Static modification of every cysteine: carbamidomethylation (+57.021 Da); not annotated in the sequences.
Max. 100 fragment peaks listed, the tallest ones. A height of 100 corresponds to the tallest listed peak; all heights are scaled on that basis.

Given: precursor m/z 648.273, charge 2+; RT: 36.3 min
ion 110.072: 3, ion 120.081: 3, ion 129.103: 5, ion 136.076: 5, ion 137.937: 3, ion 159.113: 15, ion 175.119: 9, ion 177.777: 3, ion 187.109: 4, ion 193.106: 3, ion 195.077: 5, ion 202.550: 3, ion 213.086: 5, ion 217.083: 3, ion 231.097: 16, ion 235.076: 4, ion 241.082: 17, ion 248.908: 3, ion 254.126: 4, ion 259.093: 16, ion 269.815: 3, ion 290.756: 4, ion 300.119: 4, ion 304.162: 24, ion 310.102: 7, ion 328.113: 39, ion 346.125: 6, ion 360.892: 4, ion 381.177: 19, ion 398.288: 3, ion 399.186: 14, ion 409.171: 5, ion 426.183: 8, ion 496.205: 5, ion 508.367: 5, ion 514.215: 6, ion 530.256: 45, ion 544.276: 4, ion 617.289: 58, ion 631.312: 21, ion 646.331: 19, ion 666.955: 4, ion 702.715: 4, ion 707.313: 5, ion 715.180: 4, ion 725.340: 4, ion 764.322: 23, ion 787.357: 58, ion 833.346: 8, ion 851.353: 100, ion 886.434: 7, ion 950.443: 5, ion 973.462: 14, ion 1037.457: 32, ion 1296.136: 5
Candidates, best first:
* EESVSM[Oxidation]SPEER, 0.99
Modified residues: oxidation on M6
Theoretical neutral mass: 1294.5347 Da
Intensity explained: 71%
Bonds covered: 8 of 10
Taxon: Homo sapiens
Fragment assignments: 175.119 [y1], 304.162 [y2], 530.256 [y4], 617.289 [y5], 764.322 [y6], 851.353 [y7], 426.183 [y7++], 1037.457 [y9], 259.093 [b2], 346.125 [b3], 787.357 [y7-CH4SO], 833.346 [y7-H2O], 973.462 [y9-CH4SO], 241.082 [b2-H2O], 328.113 [b3-H2O], 514.215 [b5-H2O], 231.097 [a2], 159.113 [SV-CO internal], 187.109 [SV internal], 217.083 [ES internal], 235.076 [SM[Oxidation] internal]

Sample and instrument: The specimen is from Homo sapiens. Acquired with HCD fragmentation.